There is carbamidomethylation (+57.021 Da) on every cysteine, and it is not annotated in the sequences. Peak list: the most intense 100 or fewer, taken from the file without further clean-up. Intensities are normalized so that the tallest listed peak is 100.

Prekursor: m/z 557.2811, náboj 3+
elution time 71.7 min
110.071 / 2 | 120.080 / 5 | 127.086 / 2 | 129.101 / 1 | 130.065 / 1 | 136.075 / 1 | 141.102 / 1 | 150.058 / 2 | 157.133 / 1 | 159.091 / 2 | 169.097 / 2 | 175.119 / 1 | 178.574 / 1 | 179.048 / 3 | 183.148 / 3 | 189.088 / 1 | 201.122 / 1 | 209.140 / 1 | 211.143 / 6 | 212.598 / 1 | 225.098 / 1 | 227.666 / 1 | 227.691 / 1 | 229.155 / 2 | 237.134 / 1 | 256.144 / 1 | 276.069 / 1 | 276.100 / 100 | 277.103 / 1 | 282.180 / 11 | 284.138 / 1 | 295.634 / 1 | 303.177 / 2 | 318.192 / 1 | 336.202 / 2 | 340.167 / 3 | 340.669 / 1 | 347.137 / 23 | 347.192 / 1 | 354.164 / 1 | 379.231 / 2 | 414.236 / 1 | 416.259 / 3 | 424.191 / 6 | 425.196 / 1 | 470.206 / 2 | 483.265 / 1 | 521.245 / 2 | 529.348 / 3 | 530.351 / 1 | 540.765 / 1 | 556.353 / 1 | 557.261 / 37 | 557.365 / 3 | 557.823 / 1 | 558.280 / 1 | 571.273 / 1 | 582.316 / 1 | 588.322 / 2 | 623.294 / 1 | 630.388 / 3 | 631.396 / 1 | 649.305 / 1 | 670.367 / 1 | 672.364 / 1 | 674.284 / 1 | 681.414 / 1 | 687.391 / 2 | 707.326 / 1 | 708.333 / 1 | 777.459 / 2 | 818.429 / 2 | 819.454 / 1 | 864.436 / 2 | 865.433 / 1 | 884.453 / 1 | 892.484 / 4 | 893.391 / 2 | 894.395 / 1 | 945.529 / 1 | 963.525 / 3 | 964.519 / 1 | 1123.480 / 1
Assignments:
175.119: y(1) +R
303.177: y(3) +GA
416.259: y(4) +L
529.348: y(5) +L
630.388: y(6) +T
777.459: y(7) +F
892.484: y(8) +D
963.525: y(9) +A
225.098: b(2) +HS
424.191: b(4) +AQ
212.598: b(4)++
521.245: b(5) +P
707.326: b(6) +W
354.164: b(6)++
893.391: b(8) +AD
1123.480: b(10)-H2O
110.071: Imm-H
120.080: Imm-F
159.091: Imm-W
425.196: b(4) iso1
530.351: y(5) iso1
631.396: y(6) iso1
708.333: b(6) iso1
894.395: b(8) iso1
Proposed sequence: HSAQPWADFTLLGAR, probable
Mods: none | Precursor mass error: -9.4 ppm | Explained intensity: 16% | From protein: Osteoclast-associated immunoglobulin-like receptor (OSCAR, Q8IYS5) | Residues: 174-188 | Taxon: Homo sapiens | Observed mass: 1668.821 Da | Stretches of unproven order: H1-S2, A3-Q4, G13-A14

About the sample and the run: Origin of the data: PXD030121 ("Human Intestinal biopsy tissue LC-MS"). Sample source (organism): Homo sapiens. Recorded for this sample: material: colon biopsy tissue; clinical group: severe ulcerative colitis; treatment: none (no infliximab history). Cleavage enzyme: trypsin. The instrument in this experiment was Orbitrap Exploris 480; ions were fragmented by HCD.